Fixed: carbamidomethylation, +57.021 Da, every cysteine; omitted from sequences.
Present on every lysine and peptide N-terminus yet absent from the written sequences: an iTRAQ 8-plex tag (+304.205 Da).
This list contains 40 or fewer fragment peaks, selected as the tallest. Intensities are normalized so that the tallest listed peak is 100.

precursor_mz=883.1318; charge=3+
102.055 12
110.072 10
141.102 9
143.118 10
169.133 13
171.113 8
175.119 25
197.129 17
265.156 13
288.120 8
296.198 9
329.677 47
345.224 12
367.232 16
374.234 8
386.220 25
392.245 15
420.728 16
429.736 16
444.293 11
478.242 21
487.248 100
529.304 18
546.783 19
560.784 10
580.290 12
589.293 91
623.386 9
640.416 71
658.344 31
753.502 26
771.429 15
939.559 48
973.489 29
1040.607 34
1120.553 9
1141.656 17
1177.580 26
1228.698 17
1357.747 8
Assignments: y1+ +R at 175.119; y3+ +AV at 345.224; y4+ +V at 444.293; y6+ +PV at 640.416; y7+ +I at 753.502; y9+ +GE at 939.559; y10+ +T at 1040.607; y11+ +T at 1141.656; y12+ +S at 1228.698; y13+ +E at 1357.747; b1+ +S at 392.245; b2+ +H at 529.304; b2++ at 265.156; b3+ +E at 658.344; b3++ at 329.677; b4+ +L at 771.429; b4++ at 386.220; b5++ +S at 429.736; b6+ +D at 973.489; b6++ at 487.248; b7+ +F at 1120.553; b7++ at 560.784; b8+ +G at 1177.580; b8++ at 589.293; y6-NH3+ at 623.386; b5-H2O++ at 420.728; b6-H2O++ at 478.242; b8-H2O++ at 580.290; int(GL-CO) at 143.118; int(PV-CO) at 169.133; int(GL) at 171.113; int(PV) at 197.129; int(TGE) at 288.120; int(PVV) at 296.198; int(PVVA) at 367.232; immonium E at 102.055; immonium H at 110.072
Possible peptides:
  SHELSDFGLESTTGEIPVVAVR - 0.99
Chemical formula: C109[13C]7H187N30[15N]O39 | Theoretical neutral mass: 2646.3808 Da | Error: -2.7 ppm | Bonds covered: 18 of 21 | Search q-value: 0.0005 | Observed mass: 2646.374 Da | Cleavage: one end was not made by the enzyme | Order not fixed by the main ion series: G14-E15, P17-V18, A20-V21

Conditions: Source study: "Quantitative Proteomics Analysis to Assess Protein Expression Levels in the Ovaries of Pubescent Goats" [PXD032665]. Sample: Capra hircus. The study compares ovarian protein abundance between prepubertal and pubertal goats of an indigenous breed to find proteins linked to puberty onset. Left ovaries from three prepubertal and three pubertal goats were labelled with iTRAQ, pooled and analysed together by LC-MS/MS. Conditions of this sample: strain: Anhui white goat; material: ovary; itraq mix: prepubertal and pubertal ovaries. The protein sample was treated with trypsin for digestion. Analysis was carried out on Q Exactive HF.